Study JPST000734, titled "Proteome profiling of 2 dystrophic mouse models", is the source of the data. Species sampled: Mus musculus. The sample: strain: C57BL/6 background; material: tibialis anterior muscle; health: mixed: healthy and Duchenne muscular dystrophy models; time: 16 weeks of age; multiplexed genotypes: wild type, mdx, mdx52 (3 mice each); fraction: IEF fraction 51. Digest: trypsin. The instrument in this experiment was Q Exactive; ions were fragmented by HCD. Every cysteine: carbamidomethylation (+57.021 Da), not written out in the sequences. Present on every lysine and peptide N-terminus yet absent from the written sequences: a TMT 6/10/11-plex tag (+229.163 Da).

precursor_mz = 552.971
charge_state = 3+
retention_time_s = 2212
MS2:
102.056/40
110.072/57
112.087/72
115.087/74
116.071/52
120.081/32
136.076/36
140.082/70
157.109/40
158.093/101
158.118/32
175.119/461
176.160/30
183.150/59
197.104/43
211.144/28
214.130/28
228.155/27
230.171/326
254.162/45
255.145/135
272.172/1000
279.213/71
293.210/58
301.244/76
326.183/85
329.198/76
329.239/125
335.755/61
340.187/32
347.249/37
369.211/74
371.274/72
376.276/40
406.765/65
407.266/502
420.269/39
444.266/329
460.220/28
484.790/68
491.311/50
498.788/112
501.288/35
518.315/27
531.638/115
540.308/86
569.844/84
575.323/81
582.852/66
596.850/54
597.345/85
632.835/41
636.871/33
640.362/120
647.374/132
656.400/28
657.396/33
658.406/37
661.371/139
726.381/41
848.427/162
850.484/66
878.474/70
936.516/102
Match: VN[Deamidated]GRPLEM[Oxidation]IEPR (firm)
Mods: deamidation on N2 and oxidation on M8 | Cleavages seen: 7 of 11 | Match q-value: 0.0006 | Taxon: Mus musculus | Residues the ladder does not order: P5-E7, M8-E10
Assigned peaks:
  272.17 y2
  175.12 y1
  444.27 b2
  230.17 tag ion
  255.15 y2-NH3
  329.24 b1
  640.36 b4-NH3
  531.64 prec-CH4SO^3
  498.79 b7^2
  936.52 y8-CH4SO
  158.09 y1-NH3
  301.24 a1
  329.20 b4^2
  369.21 b5-NH3^2
  112.09 immonium R-NH3
  183.15 int PL-CO
  254.16 y2-H2O
  726.38 y6-CH4SO
  102.06 immonium E
  157.11 y1-H2O
  501.29 b3
  340.19 int PLE
  214.13 int GR
  211.14 int PL